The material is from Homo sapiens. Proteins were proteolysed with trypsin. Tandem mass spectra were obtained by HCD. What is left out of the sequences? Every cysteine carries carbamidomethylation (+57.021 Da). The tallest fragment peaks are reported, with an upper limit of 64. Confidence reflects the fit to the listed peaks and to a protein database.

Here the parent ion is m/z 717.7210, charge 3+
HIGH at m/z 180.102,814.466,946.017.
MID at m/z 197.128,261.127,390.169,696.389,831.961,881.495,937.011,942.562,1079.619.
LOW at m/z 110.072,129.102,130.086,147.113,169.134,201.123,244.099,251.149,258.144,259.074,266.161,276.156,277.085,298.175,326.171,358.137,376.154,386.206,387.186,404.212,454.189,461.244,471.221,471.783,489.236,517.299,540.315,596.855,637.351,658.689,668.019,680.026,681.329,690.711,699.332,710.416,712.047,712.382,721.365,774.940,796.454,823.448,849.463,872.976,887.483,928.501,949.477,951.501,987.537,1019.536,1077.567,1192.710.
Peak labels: 110.072 imm(H) | 129.102 y1-H2O | 130.086 y1-NH3 | 147.113 y1 | 197.128 b2-CH4SO | 201.123 int. SI | 251.149 int. LH | 258.144 y2-H2O | 259.074 int. M(+15.99)E-H2O | 261.127 b2 | 266.161 int. HK | 276.156 y2 | 277.085 int. M(+15.99)E | 298.175 int. PSI | 326.171 b3-CH4SO | 358.137 int. NEN | 376.154 int. M(+15.99)EV | 386.206 y3-H2O | 387.186 y3-NH3 | 390.169 b3 | 404.212 y3 | 461.244 a4 | 471.221 int. NENI | 471.783 y8^2 | 489.236 b4 | 517.299 y4 | 540.315 y9^2 | 596.855 y10^2 | 680.026 y17^3 | 696.389 precursor-CH4SO^3 | 710.416 y12^2 | 712.047 precursor-NH3^3 | 712.382 precursor-NH3^3 iso1 | 774.940 y13^2 | 796.454 y7-H2O | 814.466 y7 | 823.448 y14-NH3^2 | 831.961 y14^2 | 872.976 y15-NH3^2 | 881.495 y15^2 | 937.011 y16-H2O^2 | 942.562 y8 | 946.017 y16^2 | 987.537 y17-CH4SO^2 | 1019.536 y17^2 | 1079.619 y9 | 1192.710 y10
Peptide: LM(+15.99)EVNENILHKPSILQEK (prob. 0.99)
Formula: C94H159N25O30S | Calculated monoisotopic mass: 2150.1405 Da | Bonds covered: 14 of 17 | Measured neutral mass: 2150.141 Da